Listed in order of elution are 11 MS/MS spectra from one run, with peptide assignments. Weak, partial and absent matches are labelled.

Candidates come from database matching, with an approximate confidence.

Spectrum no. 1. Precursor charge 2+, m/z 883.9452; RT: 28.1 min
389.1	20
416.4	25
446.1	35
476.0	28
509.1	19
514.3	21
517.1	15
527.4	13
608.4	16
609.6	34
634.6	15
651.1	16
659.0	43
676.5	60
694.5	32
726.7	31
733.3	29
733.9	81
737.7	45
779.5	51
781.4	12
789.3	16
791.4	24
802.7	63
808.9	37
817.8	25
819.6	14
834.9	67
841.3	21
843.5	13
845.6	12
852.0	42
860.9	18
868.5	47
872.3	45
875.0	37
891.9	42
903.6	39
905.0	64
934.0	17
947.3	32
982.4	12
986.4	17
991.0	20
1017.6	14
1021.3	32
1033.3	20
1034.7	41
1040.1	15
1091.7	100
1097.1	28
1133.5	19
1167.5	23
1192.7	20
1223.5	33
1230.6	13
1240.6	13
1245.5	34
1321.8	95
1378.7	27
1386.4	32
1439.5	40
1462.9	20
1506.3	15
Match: (tmtpro)-GQGSVSASITEGQQN - secure
Theoretical neutral mass: 1765.8767 Da; Share of listed intensity explained: 28%; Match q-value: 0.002; Protein: Protein SEC13 homolog (Sec13, Q9D1M0); Neutral mass: 1765.876 Da; Order not shown by the fragments: G1-S4, A7-S8, Q13-N15
Ions assigned: b9 at 1091.7, b11 at 1321.8, y6 at 676.5, y10 at 1034.7, parent-H2O++ at 875.0, y4 at 446.1, y9 at 947.3, b5 at 733.3, b12 at 1378.7, y3 at 389.1, b10 at 1192.7, y11 at 1133.5, y7 at 789.3, b4 at 634.6, y10-NH3 at 1017.6

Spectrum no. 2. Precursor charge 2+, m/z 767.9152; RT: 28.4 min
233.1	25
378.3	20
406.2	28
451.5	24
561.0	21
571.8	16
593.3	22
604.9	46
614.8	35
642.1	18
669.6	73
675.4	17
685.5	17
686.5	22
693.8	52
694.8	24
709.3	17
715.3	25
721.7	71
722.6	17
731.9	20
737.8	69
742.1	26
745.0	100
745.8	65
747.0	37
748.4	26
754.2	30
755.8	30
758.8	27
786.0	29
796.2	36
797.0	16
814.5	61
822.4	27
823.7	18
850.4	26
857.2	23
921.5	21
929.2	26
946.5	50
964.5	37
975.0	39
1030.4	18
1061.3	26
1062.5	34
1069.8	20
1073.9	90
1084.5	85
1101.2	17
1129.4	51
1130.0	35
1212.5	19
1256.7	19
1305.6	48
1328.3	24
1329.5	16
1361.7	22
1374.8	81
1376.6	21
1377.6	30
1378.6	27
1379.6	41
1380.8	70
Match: (tmtpro)-TAT(fo)DEAYK(tmtpro) - favoured; else (tmtpro)-T(fo)ATDEAYK(tmtpro) - outside chance
Neutral mass: 1533.816 Da
Ions assigned for the leading candidate: b7 at 1084.5, b4 at 721.7, y4 at 814.5, y2 at 614.8, b1 at 406.2, b5 at 850.4, y1 at 451.5, b6 at 921.5, a1 at 378.3, b4 isotope at 722.6, y3 at 685.5

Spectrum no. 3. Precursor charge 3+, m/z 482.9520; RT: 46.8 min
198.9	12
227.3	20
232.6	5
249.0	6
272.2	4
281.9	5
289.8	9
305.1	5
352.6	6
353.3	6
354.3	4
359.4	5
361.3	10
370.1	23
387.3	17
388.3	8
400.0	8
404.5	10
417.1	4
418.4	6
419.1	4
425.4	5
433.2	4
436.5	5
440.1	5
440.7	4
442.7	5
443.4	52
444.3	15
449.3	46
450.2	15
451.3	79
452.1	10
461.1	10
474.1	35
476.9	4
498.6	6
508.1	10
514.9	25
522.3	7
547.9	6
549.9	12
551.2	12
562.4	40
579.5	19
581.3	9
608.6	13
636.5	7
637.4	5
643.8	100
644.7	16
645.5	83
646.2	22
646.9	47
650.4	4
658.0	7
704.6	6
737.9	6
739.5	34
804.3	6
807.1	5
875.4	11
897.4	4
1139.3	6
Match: (tmtpro)-VGFMTGPK(tmtpro) at M+2 - probable
Theoretical neutral mass: 1443.8405 Da; Share of listed intensity explained: 29%; Protein: Kynurenine/alpha-aminoadipate aminotransferase, mitochondrial (Aadat, Q9WVM8); Neutral mass: 1445.834 Da (M+2 peak); Order not shown by the fragments: G2-F3, T5-G6
Ions assigned: y1 at 451.3, b2-H2O at 443.4, b6++ at 449.3, b4 at 739.5, b4++ at 370.1, b2-H2O isotope at 444.3, b3 at 608.6, b1 at 404.5, b4-H2O++ at 361.3, b6 at 897.4

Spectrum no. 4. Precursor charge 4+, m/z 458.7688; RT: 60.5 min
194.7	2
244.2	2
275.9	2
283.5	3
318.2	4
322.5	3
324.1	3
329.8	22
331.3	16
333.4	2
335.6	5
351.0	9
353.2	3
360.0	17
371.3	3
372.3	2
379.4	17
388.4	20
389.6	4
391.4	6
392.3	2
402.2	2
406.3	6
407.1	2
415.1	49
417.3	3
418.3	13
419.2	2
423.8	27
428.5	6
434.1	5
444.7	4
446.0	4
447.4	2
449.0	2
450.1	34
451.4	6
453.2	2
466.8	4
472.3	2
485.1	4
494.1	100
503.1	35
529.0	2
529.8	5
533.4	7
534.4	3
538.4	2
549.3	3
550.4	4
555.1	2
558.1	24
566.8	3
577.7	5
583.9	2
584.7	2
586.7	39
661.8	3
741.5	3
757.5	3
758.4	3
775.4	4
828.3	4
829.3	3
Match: unidentified
Neutral mass: 1831.046 Da

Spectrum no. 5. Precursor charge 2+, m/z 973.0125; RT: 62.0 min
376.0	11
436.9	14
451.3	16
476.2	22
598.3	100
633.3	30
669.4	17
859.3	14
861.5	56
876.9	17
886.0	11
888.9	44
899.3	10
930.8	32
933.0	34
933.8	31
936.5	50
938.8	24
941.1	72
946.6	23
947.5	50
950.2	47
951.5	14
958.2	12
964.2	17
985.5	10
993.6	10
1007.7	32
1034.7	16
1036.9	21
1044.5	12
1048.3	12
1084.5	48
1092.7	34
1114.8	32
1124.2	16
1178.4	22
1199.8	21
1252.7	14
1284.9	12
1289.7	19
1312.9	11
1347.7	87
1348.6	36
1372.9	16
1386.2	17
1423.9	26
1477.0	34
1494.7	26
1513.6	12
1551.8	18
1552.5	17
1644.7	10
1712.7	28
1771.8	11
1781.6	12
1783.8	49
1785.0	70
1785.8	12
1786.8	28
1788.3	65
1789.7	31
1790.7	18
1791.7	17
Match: (tmtpro)-AQEIDQT(fo)NDFK(tmtpro) - probable
Theoretical neutral mass: 1944.0086 Da; Share of listed intensity explained: 26%; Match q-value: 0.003; Protein: Isovaleryl-CoA dehydrogenase, mitochondrial (Ivd, Q9JHI5); Neutral mass: 1944.010 Da; Order not shown by the fragments: A1-E3, I4-D5, Q6-D9
Ions assigned: y2 at 598.3, b9 at 1347.7, b5 at 861.5, y6 at 1084.5, b9 isotope at 1348.6, b3 at 633.3, b10 at 1494.7, a2 at 476.2, y10-H2O at 1551.8, parent-H2O++ at 964.2, y1 at 451.3

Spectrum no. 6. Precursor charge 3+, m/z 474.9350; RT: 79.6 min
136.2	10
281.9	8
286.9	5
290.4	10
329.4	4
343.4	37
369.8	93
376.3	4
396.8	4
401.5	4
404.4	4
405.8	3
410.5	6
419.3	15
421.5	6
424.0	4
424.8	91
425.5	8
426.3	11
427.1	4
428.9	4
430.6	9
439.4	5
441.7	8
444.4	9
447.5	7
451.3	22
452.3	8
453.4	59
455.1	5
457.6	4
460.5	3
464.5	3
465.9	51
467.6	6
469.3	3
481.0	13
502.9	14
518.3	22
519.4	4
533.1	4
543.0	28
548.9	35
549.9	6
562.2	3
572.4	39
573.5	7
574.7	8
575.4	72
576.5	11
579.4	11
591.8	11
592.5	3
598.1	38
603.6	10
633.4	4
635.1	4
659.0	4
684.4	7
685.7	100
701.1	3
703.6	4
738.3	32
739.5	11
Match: (tmtpro)-VPAIYGVDT(fo)R - probable
Theoretical neutral mass: 1421.7839 Da; Share of listed intensity explained: 58%; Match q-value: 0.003; Protein: Carbamoyl-phosphate synthase [ammonia], mitochondrial (Cps1, Q8C196); Neutral mass: 1421.783 Da; Order not shown by the fragments: P2-A3, D8-R10
Ions assigned: b4 at 685.7, y6++ at 369.8, b5++ at 424.8, y5 at 575.4, b6++ at 453.4, b3 at 572.4, y6 at 738.3, y4 at 518.3, y3 at 419.3, b7++ at 502.9, y6 isotope at 739.5, y5 isotope at 576.5, y7++ at 426.3, imm. Y at 136.2, b6-H2O++ at 444.4, b3 isotope at 573.5, a1 at 376.3, y4 isotope at 519.4, b1 at 404.4

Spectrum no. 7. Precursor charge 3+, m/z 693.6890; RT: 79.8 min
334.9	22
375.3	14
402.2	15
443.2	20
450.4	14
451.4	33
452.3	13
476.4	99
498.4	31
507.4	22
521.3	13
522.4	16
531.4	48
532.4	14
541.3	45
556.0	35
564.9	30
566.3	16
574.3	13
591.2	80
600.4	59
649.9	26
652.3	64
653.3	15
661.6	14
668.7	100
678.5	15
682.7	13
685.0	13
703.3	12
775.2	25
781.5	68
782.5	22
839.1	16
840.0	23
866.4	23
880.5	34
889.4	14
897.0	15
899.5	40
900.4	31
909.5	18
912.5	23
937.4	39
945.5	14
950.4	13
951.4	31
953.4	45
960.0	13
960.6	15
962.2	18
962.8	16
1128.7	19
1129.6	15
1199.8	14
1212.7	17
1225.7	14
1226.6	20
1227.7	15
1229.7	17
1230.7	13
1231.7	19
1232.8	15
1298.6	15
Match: (tmtpro)-TS(fo)MPYTDAVIHEVQR - uncertain; else (tmtpro)-T(fo)SMPYTDAVIHEVQR - uncertain
Protein: Cytochrome P450 2F2 (Cyp2f2, P33267); Neutral mass: 2078.045 Da
Ions assigned for the leading candidate: y8++ at 476.4, b8-H2O++ at 591.2, y6 at 781.5, b3 at 652.3, b8++ at 600.4, y4 at 531.4, b14++ at 953.4, b7-H2O++ at 556.0, y7 at 880.5, b7++ at 564.9, b9++ at 649.9, b11++ at 775.2, b5 at 912.5, y6 isotope at 782.5, y5++ at 334.9, b7 at 1128.7, b9 at 1298.6, b3 isotope at 653.3, b7 isotope at 1129.6, y3 at 402.2, y4 isotope at 532.4, b2 at 521.3

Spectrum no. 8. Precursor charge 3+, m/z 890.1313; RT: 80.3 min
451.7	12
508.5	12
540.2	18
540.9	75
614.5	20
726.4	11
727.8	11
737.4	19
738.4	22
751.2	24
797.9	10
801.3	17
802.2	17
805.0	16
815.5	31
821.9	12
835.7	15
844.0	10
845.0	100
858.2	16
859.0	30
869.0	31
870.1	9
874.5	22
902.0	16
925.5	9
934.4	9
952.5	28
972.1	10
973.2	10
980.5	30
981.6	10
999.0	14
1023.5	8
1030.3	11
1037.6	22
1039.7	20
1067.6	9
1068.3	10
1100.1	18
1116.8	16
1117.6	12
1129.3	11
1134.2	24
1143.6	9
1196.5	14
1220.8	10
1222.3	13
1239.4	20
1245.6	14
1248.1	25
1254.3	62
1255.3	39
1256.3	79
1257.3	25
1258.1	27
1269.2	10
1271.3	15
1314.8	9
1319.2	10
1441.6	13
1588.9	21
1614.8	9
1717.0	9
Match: (tmtpro)-MK(tmtpro)PDFSSAES(fo)PEMSGK(tmtpro) - uncertain; else (tmtpro)-MK(tmtpro)PDFSS(fo)AESPEMSGK(tmtpro) - outside chance; else (tmtpro)-MK(tmtpro)PDFS(fo)SAESPEMSGK(tmtpro) - outside chance
Protein: Dehydrogenase/reductase SDR family member 1 (Dhrs1, Q99L04); Neutral mass: 2667.372 Da
Ions assigned for the leading candidate: b4++ at 540.9, b10++ at 859.0, y6 at 952.5, b13++ at 1037.6, y12 at 1588.9, b5++ at 614.5, b8++ at 737.4, y11 at 1441.6, y1 at 451.7, y2 at 508.5, y4 at 726.4, b12++ at 972.1, b6 at 1314.8, y7 at 1067.6, b10 at 1717.0

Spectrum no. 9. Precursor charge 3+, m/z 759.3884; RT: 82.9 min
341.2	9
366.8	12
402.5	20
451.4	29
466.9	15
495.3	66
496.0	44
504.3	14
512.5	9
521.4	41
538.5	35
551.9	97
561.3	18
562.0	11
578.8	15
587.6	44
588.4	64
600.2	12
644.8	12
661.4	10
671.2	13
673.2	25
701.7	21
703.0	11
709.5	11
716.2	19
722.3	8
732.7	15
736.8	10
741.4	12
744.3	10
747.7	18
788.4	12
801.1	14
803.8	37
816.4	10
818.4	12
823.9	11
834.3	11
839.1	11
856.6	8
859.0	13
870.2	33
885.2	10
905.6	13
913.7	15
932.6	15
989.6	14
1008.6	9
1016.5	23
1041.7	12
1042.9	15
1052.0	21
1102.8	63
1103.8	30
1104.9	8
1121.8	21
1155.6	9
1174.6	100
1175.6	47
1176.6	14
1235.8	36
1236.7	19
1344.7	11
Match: (tmtpro)-SLGVAAEGLPDQYAD(-h2o)GEAAR - uncertain; else (tmtpro)-SLGVAAEGLPDQYADGE(-h2o)AAR - outside chance
Neutral mass: 2275.143 Da
Ions assigned for the leading candidate: y11 at 1174.6, b9++ at 551.9, b9 at 1102.8, y11 isotope at 1175.6, y11++ at 587.6, b13++ or b6 at 803.8, b9 isotope at 1103.8, y13++ at 673.2, b18++ at 1016.5, b19++ at 1052.0, b7 at 932.6, b5 at 732.7, b19-H2O++ at 1042.9, b8 at 989.6, y7 at 671.2, y6 at 600.2, b14++ at 839.1, y8 at 834.3, y13 at 1344.7, b4 at 661.4, y8-H2O at 816.4, b12++ at 722.3

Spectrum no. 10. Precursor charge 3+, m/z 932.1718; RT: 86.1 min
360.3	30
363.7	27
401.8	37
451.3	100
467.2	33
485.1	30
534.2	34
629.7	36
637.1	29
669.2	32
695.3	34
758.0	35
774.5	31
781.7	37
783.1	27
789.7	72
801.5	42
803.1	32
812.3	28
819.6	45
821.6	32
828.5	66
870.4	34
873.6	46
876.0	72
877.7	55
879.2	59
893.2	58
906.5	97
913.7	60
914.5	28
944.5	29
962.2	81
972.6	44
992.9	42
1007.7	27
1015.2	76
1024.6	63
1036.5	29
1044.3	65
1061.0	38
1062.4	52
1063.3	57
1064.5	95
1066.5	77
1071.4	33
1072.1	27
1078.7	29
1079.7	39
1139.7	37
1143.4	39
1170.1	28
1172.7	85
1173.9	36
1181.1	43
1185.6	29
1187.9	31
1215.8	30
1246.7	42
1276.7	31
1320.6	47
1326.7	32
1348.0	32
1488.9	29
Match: unknown
Neutral mass: 2793.494 Da

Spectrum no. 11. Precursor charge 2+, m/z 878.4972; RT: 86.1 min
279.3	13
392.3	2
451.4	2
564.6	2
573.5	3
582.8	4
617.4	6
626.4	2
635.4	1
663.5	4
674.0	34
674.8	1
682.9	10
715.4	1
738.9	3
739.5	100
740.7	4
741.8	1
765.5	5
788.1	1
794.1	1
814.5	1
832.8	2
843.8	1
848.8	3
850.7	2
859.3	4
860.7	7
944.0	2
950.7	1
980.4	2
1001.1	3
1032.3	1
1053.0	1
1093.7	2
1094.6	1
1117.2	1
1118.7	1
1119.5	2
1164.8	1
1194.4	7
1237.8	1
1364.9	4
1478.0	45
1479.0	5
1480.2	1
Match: (tmtpro)-SATVPFASVSLIPY - probable
Theoretical neutral mass: 1754.9779 Da; Share of listed intensity explained: 23%; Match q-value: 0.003; Protein: Glucose-6-phosphatase catalytic subunit 1 (G6pc1, P35576); Neutral mass: 1754.980 Da; Order not shown by the fragments: S1-V4, P5-I12, P13-Y14
Ions assigned: b12 at 1478.0, y2 at 279.3, b12 isotope at 1479.0, b4 at 663.5, y10 at 1093.7, y10 isotope at 1094.6

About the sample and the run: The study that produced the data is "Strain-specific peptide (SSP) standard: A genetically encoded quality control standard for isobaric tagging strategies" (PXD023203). Material from Mus musculus was analysed. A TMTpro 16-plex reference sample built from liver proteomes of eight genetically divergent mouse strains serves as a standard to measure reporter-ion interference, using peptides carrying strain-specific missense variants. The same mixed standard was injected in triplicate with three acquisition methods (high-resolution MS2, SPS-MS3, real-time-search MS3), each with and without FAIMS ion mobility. Recorded for this sample: material: liver; mixed channels: liver from 8 mouse strains (129S1/SvImJ, A/J, C57BL/6J, CAST/EiJ, NOD/ShiLtJ, NZO/HlLtJ, PWK/PhJ, WSB/EiJ). The peptides come from proteins digested with trypsin. Instrument: Orbitrap Eclipse; fragmentation: CID. Fragment masses are of low resolution, good to about 0.5 m/z.